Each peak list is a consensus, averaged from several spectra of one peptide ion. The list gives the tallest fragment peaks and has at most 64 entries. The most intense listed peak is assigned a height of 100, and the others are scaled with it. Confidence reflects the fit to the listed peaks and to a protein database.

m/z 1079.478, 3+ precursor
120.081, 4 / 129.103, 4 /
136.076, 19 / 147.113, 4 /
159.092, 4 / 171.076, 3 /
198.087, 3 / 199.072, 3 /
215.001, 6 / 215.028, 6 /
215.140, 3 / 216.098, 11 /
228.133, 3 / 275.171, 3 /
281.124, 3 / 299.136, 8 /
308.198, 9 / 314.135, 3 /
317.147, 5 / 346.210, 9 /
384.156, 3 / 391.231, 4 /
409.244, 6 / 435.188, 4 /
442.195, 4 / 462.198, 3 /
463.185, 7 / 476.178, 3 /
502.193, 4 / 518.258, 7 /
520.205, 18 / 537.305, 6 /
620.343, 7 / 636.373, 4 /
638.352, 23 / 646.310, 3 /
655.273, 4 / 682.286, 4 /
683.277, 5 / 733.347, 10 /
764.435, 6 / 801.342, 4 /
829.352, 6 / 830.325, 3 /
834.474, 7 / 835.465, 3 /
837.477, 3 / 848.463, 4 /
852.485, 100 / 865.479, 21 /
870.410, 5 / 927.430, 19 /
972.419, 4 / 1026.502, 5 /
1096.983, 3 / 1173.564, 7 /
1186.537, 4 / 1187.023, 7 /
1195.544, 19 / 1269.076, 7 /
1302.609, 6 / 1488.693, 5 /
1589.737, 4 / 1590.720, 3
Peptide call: QSTYGYFPTDQSSNATWEFVGHSQGDAQK
How sure: 99%
Modified residues: none
Molecular formula: C142H198N38O50
Matched intensity: 49%
Cleavages seen: 17 of 28
Order taken from the database: Q1-S2, Y4-Y6, P8-A15, G25-D26
Annotated peaks:
* 136.076 = imm(Y)
* 927.430 = y9
* 1195.544 = y22^2
* 520.205 = b5-17
* 216.098 = b2
* 733.347 = y7
* 346.210 = y3
* 299.136 = b3-18
* 463.185 = b4-17
* 1269.076 = y23^2
* 1187.023 = y22-17^2
* 1173.564 = y11
* 518.258 = y5
* 1302.609 = y12
* 829.352 = b7-18
* 683.277 = b6-17
* 1026.502 = y10
* 1488.693 = y13
* 317.147 = b3
* 870.410 = y8
* 442.195 = internal PTDQ
* 147.113 = y1
* 682.286 = b6-18
* 120.081 = imm(F)
* 1589.737 = y14
* 159.092 = imm(W)
* 1186.537 = y22-18^2
* 129.103 = y1-18
* 384.156 = internal YGY
* 314.135 = internal PTD
* 830.325 = b7-17
* 646.310 = y6
* 462.198 = b4-18
* 275.171 = y2
* 198.087 = b2-18
* 199.072 = b2-17
* 1590.720 = y14 isotope

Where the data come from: Organism: Escherichia coli. These are HCD spectra.